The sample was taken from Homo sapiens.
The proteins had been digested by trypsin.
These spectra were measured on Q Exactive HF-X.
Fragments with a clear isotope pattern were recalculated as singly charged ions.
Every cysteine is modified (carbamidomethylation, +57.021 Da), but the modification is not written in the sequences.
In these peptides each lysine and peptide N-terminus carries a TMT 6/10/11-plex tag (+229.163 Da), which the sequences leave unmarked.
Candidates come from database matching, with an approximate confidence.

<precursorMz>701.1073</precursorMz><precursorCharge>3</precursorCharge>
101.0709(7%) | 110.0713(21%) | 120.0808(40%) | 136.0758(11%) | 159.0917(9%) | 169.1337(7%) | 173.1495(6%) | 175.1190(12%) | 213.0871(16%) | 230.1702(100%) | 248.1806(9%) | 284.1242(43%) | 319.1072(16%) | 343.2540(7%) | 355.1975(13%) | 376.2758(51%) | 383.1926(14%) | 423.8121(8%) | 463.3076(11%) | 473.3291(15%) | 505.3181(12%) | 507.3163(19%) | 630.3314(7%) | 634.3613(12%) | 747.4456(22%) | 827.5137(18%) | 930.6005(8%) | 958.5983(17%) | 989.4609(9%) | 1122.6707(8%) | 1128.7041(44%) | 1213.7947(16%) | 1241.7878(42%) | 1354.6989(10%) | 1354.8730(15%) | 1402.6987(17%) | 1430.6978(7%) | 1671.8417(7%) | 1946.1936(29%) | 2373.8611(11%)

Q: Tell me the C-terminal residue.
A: Lysine (K).

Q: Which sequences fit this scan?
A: LKEELGLILEEK (firm, 99%)

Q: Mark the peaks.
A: 230.17 is whole tag | 343.25 is b1 | 376.28 is y1 | 505.32 is y2 | 634.36 is y3 | 747.45 is y4 | 930.60 is a4 | 958.60 is b4 | 1128.70 is b6 | 1213.79 is a7 | 1241.79 is b7 | 1354.87 is b8

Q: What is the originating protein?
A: A-kinase anchor protein 9 (AKAP9, Q99996), residues 512 to 523.